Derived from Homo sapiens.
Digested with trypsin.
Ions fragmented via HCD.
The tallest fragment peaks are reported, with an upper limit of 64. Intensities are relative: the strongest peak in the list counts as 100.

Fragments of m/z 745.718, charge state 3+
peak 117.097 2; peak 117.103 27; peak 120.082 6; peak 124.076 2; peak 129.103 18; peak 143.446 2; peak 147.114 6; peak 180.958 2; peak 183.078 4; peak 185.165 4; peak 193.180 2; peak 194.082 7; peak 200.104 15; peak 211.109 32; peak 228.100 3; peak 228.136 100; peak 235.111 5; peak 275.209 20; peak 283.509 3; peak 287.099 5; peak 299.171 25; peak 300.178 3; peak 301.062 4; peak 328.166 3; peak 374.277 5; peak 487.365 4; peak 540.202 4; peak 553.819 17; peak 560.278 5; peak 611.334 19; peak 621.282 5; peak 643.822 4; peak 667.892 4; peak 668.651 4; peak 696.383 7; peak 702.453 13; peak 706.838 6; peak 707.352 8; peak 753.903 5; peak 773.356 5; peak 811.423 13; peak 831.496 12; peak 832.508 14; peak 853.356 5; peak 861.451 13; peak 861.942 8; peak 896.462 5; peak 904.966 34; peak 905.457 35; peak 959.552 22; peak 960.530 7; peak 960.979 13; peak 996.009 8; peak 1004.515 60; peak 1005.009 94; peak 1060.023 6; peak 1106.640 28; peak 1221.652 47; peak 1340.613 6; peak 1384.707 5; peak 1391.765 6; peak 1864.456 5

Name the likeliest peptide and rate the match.
#1 VQAQSTNDGLDFQESQLVKK, probability 99%

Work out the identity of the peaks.
120.082  immonium F
129.103  y1-H2O
147.114  y1
200.104  int(QA)
211.109  b2-NH3
228.136  b2
275.209  y2
287.099  int(NDG)
299.171  b3
328.166  int(QAQ)
374.277  y3
487.365  y4
553.819  y9++
611.334  y10++
696.383  y12++
702.453  y6
753.903  y13++
831.496  y7
861.451  y15++
896.462  y16-NH3++
904.966  y16++
959.552  y8
996.009  y18-NH3++
1004.515  y18++
1005.009  y18++ iso1
1060.023  y19-NH3++
1106.640  y9
1221.652  y10
1391.765  y12

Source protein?
Sialidase-2 (NEU2, Q9Y3R4), residues 244 to 263.

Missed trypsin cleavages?
Missed sites: 1, after K19.